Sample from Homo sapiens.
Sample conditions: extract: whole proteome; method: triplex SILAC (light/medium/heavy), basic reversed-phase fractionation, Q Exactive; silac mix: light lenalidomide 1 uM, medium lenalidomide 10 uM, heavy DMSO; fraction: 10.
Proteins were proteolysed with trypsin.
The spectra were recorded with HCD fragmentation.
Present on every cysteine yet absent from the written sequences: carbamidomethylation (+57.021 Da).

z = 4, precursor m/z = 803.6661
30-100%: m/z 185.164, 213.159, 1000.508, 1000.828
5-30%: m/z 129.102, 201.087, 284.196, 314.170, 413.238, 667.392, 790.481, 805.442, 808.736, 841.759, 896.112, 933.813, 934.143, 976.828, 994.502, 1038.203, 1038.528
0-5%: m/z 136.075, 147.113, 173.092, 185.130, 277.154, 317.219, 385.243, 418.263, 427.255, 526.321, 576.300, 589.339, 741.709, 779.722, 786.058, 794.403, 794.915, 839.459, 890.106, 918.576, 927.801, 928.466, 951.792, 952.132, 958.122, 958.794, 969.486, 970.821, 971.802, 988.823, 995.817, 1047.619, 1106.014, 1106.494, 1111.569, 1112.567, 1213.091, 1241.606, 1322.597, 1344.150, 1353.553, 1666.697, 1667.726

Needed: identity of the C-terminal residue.
Lysine, symbol K.

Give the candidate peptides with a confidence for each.
1. VLAELYVSDREGSDATGDGTKEKPFKTGLK (near certain)

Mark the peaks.
y1-H2O	129.102
imm Y	136.075
y1	147.113
internal-AT	173.092
internal-LA	185.130
a2	185.164
internal-AE	201.087
b2	213.159
internal-LY	277.154
b3	284.196
internal-LAE	314.170
y3	317.219
a4	385.243
b4	413.238
y4	418.263
internal-LAEL	427.255
b5	526.321
y12(2+)	667.392
y22(3+)	779.722
y7	790.481
y23(3+)	808.736
y16(2+)	839.459
y24(3+)	841.759
y25(3+)	896.112
y8	918.576
y26(3+)	933.813
y26(3+) 13C	934.143
y27(3+)	976.828
y28(3+)	1000.508
y29(3+)	1038.203
y29(3+) 13C	1038.528
y9	1047.619
y21(2+)	1111.569

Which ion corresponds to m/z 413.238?
m/z 413.238 is b4: the first 4 residues (VLAE), charge 1+.

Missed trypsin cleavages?
It contains 3, located after R10, K21 and K26.